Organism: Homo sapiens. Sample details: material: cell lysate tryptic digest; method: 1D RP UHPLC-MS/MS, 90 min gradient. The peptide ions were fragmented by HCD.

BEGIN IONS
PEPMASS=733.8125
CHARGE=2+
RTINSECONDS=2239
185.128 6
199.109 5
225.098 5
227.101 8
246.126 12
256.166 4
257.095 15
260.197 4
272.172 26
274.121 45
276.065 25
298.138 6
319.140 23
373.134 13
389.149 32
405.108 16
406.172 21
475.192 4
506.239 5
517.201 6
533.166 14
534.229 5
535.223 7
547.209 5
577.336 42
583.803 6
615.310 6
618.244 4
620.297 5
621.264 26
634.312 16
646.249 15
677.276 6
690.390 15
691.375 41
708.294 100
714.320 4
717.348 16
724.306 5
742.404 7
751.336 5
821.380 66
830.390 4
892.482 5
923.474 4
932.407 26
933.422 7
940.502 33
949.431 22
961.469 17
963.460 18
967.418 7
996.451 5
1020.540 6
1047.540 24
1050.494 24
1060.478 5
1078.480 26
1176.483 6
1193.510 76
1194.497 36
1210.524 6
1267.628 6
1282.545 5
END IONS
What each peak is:
ion	m/z
y2 +HY	319.140
y3 +S	406.172
y4 +Q	534.229
y5 +S	621.264
y6 +S	708.294
y7 +L	821.380
y8 +Q	949.431
y9 +E	1078.480
y10 +D	1193.510
y11++ +C[Carbamidomethyl]	677.276
b2 +LC[Carbamidomethyl]	274.121
b3 +D	389.149
b5 +EQ	646.249
y4-NH3	517.201
y8-NH3	932.407
y9-H2O	1060.478
y10-NH3	1176.483
a2	246.126
int. SH	225.098
int. C[Carbamidomethyl]D	276.065
int. DEQ	373.134
int. C[Carbamidomethyl]DE	405.108
int. C[Carbamidomethyl]DEQ	533.166
Peptide matches:
- LC[Carbamidomethyl]DEQLSSQSHY, probability 99%
Calculated mass: 1465.6144 Da | Error: -2.7 ppm | Matched intensity: 55% | Bonds covered: 10 of 11 | Protein's organism: Homo sapiens | Neutral mass: 1465.610 Da